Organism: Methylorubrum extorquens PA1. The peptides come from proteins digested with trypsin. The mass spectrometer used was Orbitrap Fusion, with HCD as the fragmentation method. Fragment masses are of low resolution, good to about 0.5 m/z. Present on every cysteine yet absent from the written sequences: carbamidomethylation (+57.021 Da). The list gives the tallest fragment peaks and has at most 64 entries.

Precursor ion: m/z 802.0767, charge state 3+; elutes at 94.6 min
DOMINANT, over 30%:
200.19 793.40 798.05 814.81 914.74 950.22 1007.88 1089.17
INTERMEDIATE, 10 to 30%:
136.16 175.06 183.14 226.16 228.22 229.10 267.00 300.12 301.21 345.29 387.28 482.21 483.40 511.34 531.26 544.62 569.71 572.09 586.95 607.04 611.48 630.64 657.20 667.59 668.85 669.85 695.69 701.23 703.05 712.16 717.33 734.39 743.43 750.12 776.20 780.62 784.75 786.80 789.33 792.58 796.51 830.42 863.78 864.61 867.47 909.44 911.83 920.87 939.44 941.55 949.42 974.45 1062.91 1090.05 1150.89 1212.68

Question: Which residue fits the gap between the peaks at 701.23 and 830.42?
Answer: The residue matching the gap of 129.19 is glutamate (E), residue mass 129.04.

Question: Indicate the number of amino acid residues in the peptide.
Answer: Its length is 22 residues.

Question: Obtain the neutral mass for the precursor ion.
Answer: (m/z − 1.00728) × 3 = 2403.208 Da.

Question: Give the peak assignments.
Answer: y(20) 2+ = 1089.17 | a(2) = 200.19 | y(19) 2+ = 1007.88 | y(18) 2+ = 950.22 | y(15) 2+ = 814.81 | y(17) 2+ = 914.74 | y(8) = 830.42 | y(14) 2+ = 750.12 | b(2) or y(2)-H2O = 228.22 | Y immonium = 136.16 | y(5) = 531.26 | y(12) 2+ = 657.20 | y(1) = 175.06 | y(3) = 345.29 | y(7) = 701.23

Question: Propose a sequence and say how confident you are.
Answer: NLYDATVEADRQVVEAVADVAR (99%)

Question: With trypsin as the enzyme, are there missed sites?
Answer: Yes, 1; the enzyme did not cut after R11.

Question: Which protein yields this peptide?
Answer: NAD(P)-dependent aldo/keto reductase (TK0001_0670, A0A2N9AJ82), residues 244 to 265 (not unique: other genes encoding it, 2).

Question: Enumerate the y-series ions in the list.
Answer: y1, y3, y5, y7, y8, y12, y14, y15, y17, y18, y19 and y20.

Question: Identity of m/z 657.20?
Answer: Ion: y(12) 2+. m/z: 657.20. Corresponds to the last 12 residues (RQVVEAVADVAR), charge 2+.